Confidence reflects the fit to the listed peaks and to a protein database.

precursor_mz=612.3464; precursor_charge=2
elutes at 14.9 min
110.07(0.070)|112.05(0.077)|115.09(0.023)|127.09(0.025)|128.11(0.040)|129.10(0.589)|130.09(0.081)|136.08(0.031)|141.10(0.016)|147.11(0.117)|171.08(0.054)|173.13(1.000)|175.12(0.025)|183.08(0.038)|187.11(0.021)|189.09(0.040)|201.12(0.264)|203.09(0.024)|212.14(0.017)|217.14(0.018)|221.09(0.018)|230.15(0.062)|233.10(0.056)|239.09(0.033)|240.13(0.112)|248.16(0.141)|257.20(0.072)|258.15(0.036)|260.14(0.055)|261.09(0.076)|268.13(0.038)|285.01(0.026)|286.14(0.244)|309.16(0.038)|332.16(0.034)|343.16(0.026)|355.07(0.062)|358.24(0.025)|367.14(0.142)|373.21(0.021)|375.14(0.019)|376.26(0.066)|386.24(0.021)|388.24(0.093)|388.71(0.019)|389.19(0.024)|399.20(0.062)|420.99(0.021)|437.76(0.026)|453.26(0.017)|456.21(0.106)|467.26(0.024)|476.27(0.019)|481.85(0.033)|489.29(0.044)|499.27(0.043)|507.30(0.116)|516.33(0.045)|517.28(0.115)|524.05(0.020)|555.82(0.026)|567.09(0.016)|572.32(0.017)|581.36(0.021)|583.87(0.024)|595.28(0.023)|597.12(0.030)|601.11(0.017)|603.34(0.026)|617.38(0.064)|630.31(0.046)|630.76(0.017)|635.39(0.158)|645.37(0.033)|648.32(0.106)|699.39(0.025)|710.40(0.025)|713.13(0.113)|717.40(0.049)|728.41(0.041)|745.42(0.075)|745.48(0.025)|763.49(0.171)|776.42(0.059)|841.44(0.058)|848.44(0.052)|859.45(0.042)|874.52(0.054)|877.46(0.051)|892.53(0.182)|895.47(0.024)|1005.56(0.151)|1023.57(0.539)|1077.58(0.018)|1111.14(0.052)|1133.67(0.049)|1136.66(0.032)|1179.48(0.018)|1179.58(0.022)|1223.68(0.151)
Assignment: SIMEKKMKTK (near certain)
Modified residues: none
Calculated monoisotopic mass: 1222.6778 Da
Error: +0.4 ppm
Matched intensity: 66%
Cleavages seen: 9 of 9
From protein: Interferon-induced helicase C domain-containing protein 1 (IFIH1, Q9BYX4)
Taxon: Homo sapiens
Order taken from the database: none
Peak identities: 129.10 -> y(1)-H2O, 130.09 -> y(1)-NH3, 147.11 -> y(1), 173.13 -> a(2), 201.12 -> b(2), 230.15 -> y(2)-H2O, 233.10 -> int(ME-CO), 240.13 -> int(EK-H2O), 248.16 -> y(2), 257.20 -> int(KK), 258.15 -> int(EK), 260.14 -> int(KM), 261.09 -> int(ME), 332.16 -> b(3), 358.24 -> y(3)-H2O, 376.26 -> y(3), 386.24 -> int(EKK), 388.24 -> int(KKM), 389.19 -> int(MEK), 437.76 -> y(7)-H2O++, 489.29 -> y(4)-H2O, 507.30 -> y(4), 516.33 -> int(KKMK), 517.28 -> int(MEKK), 603.34 -> precursor-H2O++, 617.38 -> y(5)-H2O, 635.39 -> y(5), 699.39 -> b(6)-H2O, 717.40 -> b(6), 745.48 -> y(6)-H2O, 763.49 -> y(6), 848.44 -> b(7), 874.52 -> y(7)-H2O, 892.53 -> y(7), 1005.56 -> y(8)-H2O, 1023.57 -> y(8), 1077.58 -> b(9), 1136.66 -> y(9), 1223.68 -> precursor

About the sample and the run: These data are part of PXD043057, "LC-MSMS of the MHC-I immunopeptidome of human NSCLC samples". The sample was obtained from Homo sapiens. The sample: material: lung tumor tissue; clinical group: non-small cell lung carcinoma; extract: MHC class I immunoprecipitation (W6/32), eluted peptides. No digest: the peptides were measured without adding a protease. The data come from orbitrap.